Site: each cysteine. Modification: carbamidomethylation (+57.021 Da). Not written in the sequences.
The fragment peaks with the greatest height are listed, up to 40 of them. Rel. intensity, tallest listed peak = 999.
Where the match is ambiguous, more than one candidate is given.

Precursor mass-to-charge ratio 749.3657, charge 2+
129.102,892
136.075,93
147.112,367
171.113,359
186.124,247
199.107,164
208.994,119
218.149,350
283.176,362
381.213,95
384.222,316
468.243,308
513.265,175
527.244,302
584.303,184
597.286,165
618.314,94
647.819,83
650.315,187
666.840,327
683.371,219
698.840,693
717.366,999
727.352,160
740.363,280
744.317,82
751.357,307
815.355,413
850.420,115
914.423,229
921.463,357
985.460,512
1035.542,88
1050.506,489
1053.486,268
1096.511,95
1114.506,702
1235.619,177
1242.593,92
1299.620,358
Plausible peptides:
1) TPGKEAVAM(+15.99)ESYAK	almost certain
PTMs: oxidation on M9
Molecular formula: C64H104N16O23S
Calculated monoisotopic mass: 1496.7181 Da
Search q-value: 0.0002
Measured neutral mass: 1496.717 Da
Order not shown by the fragments: none
Assigned peaks:
147.112 → y1
218.149 → y2
381.213 → y3
468.243 → y4
597.286 → y5
744.317 → y6
815.355 → y7
914.423 → y8
985.460 → y9
1114.506 → y10
1242.593 → y11
1299.620 → y12
650.315 → y12(2+)
698.840 → y13(2+)
199.107 → b2
384.222 → b4
513.265 → b5
584.303 → b6
683.371 → b7
129.102 → y1-H2O
751.357 → y7-CH4SO
921.463 → y9-CH4SO
1050.506 → y10-CH4SO
1235.619 → y12-CH4SO
618.314 → y12-CH4SO(2+)
666.840 → y13-CH4SO(2+)
171.113 → a2
717.366 → precursor-CH4SO(2+)
740.363 → precursor-H2O(2+)
186.124 → internal GK
283.176 → internal PGK
136.075 → Y immonium

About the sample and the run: Organism(s): Homo sapiens. Sample conditions: material: right atrium biopsy; clinical group: mitral valve regurgitation; fraction: 1. The protease here was trypsin. MS instrument: Q Exactive | fragmentation: HCD.